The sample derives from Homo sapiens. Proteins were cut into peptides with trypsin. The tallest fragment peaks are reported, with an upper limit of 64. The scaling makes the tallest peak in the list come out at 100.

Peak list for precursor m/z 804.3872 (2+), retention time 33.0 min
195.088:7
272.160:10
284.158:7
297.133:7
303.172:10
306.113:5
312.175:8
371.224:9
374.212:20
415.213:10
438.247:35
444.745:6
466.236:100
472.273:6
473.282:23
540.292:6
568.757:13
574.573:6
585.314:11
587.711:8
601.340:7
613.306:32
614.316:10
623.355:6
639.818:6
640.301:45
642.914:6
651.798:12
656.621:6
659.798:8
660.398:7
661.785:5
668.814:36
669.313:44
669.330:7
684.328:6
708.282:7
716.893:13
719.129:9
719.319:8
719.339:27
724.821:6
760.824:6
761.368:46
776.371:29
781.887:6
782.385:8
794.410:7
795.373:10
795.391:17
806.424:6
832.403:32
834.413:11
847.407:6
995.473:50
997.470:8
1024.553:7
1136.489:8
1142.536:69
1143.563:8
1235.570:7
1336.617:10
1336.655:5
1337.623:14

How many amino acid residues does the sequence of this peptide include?
13 residues long.

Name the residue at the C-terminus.
R, that is, arginine.

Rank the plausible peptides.
(+57.02)-ITGHFYAC(+57.02)QVAQR (85%); or anything else (15%)

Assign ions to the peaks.
195.088 internal-GH
272.160 b2
303.172 y2
374.212 y3
438.247 a4
466.236 b4
473.282 y4
585.314 a5
601.340 y5
613.306 b5
640.301 y10^2
668.814 y11^2
669.313 y11^2 M+1
719.339 y12^2
761.368 y6
776.371 b6
795.391 precursor-18^2
832.403 y7
847.407 b7
995.473 y8
1142.536 y9
1336.617 y11
1337.623 y11 M+1

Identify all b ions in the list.
b2, b4, b5, b6 and b7.

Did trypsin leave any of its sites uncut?
The peptide contains none.

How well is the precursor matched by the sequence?
The m/z should be 804.3910 in theory, so the error is -4.7 ppm.

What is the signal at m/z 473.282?
The peak at m/z 473.282 comes from y4, that is, the last 4 residues (VAQR), charge 1+.